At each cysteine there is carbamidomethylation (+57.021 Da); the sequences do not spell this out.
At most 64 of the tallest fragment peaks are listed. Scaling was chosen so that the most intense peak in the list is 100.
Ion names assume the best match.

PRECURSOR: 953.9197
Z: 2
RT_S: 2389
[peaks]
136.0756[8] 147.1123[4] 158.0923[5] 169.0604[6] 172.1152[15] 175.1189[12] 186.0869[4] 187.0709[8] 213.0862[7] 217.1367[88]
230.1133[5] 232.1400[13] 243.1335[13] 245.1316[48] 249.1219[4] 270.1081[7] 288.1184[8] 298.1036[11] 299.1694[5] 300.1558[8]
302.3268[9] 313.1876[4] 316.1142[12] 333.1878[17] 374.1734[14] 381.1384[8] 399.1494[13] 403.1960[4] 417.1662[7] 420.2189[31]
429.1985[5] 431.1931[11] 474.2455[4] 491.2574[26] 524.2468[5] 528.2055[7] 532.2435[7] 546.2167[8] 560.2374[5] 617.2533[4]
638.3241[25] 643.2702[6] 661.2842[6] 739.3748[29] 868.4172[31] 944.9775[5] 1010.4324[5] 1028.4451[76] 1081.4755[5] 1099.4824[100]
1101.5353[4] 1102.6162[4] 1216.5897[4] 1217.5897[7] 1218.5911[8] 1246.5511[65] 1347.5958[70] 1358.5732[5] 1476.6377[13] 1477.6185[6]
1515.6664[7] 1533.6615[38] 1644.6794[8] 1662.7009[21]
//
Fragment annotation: {"158.0923": "y1-NH3", "169.0604": "internal-EG-H2O", "175.1189": "y1", "187.0709": "internal-EG", "217.1367": "a2", "232.1400": "y2", "243.1335": "internal-LE", "245.1316": "b2", "249.1219": "internal-TF", "270.1081": "internal-GET-H2O", "288.1184": "internal-GET", "298.1036": "internal-EGE-H2O", "300.1558": "internal-LEG", "316.1142": "internal-EGE", "333.1878": "y3", "374.1734": "b3", "403.1960": "y4-NH3", "420.2189": "y4", "429.1985": "internal-LEGE", "431.1931": "b4", "491.2574": "y5", "532.2435": "a5", "560.2374": "b5", "638.3241": "y6", "643.2702": "b6-H2O", "661.2842": "b6", "739.3748": "y7", "868.4172": "y8", "1010.4324": "y9-H2O", "1028.4451": "y9", "1081.4755": "y10-H2O", "1099.4824": "y10", "1246.5511": "y11", "1347.5958": "y12", "1476.6377": "y13", "1533.6615": "y14", "1644.6794": "y15-H2O", "1662.7009": "y15"}
Match: MLEGETFACETFASTGR
Match confidence: very strong
Modifications: only the fixed ones
Molecular formula: C80H123N21O29S2
Calculated monoisotopic mass: 1905.8237 Da
Intensity explained: 84%
Bond coverage: 15 of 16
Neutral mass: 1905.825 Da
Order not fixed by the main ion series: M1-L2

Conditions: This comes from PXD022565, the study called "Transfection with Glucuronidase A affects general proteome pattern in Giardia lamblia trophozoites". The sample comes from Giardia duodenalis assemblage B. The protein sample was treated with trypsin for digestion. These are HCD spectra acquired on Q Exactive HF.